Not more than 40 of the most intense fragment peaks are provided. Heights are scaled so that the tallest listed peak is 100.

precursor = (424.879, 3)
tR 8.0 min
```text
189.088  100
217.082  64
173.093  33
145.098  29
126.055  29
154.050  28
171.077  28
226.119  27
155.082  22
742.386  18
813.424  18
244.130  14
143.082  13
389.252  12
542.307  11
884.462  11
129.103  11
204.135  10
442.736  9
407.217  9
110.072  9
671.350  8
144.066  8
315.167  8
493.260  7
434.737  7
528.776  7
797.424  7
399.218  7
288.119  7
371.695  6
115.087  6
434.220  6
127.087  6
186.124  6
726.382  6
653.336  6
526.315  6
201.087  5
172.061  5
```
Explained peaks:
204.135  y2 +GK
389.252  y3 +K(+57.02)
526.315  y4 +H
797.424  y7 +AAE
399.218  y7 2+
434.737  y8 2+ +A
528.776  y10 2+ +ST
217.082  b2 +SE
129.103  y1-H2O
186.124  y2-H2O
189.088  a2
226.119  internal TAA-H2O
244.130  internal TAA
315.167  internal TAAA
110.072  H immonium
Interpretation: SESTAAAEHK(+57.02)GK
Probability correct: 70%
Also possible: another sequence or form, probability 30%
Precursor neutral mass: 1271.615 Da

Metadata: Sample species: Homo sapiens. Proteolysis: trypsin. The spectra come from Q Exactive, and fragmentation was by HCD.